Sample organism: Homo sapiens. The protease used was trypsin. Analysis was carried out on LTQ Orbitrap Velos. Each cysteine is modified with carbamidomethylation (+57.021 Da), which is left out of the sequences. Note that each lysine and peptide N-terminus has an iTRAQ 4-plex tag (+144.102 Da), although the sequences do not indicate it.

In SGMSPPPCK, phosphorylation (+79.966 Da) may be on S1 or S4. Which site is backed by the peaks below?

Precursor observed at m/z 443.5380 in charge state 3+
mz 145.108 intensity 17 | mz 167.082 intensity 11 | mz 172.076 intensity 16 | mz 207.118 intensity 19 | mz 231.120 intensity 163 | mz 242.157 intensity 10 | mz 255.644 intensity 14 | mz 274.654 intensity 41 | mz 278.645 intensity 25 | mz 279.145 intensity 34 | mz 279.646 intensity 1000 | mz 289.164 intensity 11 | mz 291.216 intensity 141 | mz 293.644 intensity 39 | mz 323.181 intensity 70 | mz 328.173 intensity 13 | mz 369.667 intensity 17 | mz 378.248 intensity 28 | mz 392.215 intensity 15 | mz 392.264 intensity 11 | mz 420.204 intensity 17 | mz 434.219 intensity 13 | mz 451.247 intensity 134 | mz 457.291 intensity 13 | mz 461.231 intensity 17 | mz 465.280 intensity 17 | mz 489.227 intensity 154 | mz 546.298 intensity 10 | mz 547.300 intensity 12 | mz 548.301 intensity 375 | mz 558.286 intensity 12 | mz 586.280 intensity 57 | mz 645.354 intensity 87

The residue carrying it is S4: SGMS[Phospho]PPPCK. A modification at S4 accounts for b2 at 289.164 and b3 at 420.204, whereas one at S1 does not.

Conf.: 99%
Peak annotations:
- 291.216: y1 +K
- 451.247: y2 +C
- 548.301: y3 +P
- 274.654: y3^2+
- 645.354: y4 +P
- 323.181: y4^2+
- 289.164: b2 +SG
- 420.204: b3 +M
- 434.219: y2-NH3
- 489.227: b4-H3PO4
- 586.280: b5-H3PO4
- 392.215: a3
- 145.108: tag ion